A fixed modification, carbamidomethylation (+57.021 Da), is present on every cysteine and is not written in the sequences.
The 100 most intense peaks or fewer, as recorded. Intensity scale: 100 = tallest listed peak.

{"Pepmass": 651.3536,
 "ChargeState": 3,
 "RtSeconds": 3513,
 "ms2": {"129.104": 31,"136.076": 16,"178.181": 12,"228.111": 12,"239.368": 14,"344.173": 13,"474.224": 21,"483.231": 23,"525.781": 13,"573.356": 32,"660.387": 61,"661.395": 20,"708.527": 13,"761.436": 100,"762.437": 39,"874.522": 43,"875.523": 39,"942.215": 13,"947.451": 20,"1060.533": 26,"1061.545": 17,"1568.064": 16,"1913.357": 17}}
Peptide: EKEPHLCALLTSVLWR
How sure: strong
Lower-ranked matches: none close
Modified residues: only the fixed ones
Elemental formula: C88H142N24O24S
Precursor mass error: +2.1 ppm
Backbone bonds with an ion: 5 of 15
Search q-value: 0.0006
Source protein: Protein purity of essence (LOC113494523, A0A7E5VK81)
Location: 2682-2697
Species: Trichoplusia ni
Order taken from the database: E1-A8, V13-R16
Matched peaks:
344.173  y(2)-NH3
474.224  b(8)-H2O²⁺
483.231  b(8)²⁺
573.356  y(4)
660.387  y(5)
661.395  y(5) isotope
761.436  y(6)
762.437  y(6) isotope
874.522  y(7)
875.523  y(7) isotope
947.451  b(8)-H2O
1060.533  b(9)-H2O
1061.545  b(9)-H2O isotope

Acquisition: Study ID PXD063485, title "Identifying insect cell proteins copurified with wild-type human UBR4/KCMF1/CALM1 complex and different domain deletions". The sample was prepared from Trichoplusia ni. Experimental condition: strain: High Five cells; material: purified recombinant human UBR4/KCMF1/CALM1 complex with copurified insect proteins; extract: HisTrap affinity and size-exclusion purification. The protease here was trypsin. Mass spectrometer Orbitrap Exploris 480, fragmentation HCD.